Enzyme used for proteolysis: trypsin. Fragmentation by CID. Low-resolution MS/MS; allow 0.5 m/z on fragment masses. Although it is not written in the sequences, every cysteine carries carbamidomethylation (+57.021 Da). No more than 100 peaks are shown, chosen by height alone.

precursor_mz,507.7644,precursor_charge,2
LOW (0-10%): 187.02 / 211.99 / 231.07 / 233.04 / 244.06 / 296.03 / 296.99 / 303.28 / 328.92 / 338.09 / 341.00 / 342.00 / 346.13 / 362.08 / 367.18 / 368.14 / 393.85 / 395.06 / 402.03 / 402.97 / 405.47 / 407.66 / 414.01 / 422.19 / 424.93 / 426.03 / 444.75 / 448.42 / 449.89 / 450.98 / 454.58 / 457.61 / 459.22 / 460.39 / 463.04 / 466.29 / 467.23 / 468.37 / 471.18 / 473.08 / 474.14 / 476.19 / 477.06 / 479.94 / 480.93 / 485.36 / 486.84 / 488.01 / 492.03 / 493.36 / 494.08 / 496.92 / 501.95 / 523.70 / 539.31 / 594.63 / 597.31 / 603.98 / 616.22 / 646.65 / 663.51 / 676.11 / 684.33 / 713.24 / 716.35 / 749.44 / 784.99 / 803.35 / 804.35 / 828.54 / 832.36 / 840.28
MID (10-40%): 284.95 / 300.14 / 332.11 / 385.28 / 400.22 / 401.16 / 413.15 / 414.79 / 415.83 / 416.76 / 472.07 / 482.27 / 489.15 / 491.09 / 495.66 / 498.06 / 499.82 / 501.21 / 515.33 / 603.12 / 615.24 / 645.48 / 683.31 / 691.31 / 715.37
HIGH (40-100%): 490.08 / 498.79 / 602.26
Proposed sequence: ADLLSDPQR (prob. 99%)
Chemical formula: C42H71N13O16
Precursor error: +0.1 ppm
Intensity explained: 40%
Backbone bonds with an ion: 5 of 8
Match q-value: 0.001
Precursor neutral mass: 1013.514 Da
Residues whose order the peaks leave open: A1-D2, P7-R9
Peak identities:
- 602.26: y5
- 498.79: precursor-H2O²⁺
- 400.22: y3
- 413.15: b4
- 715.37: y6
- 300.14: b3
- 414.79: y7²⁺
- 615.24: b6
- 603.12: y5+i
- 385.28: a4
- 515.33: y4
- 401.16: y3+i
- 482.27: b5-H2O
- 597.31: b6-H2O
- 716.35: y6+i
- 414.01: b4+i
- 616.22: b6+i
- 828.54: y7
- 187.02: b2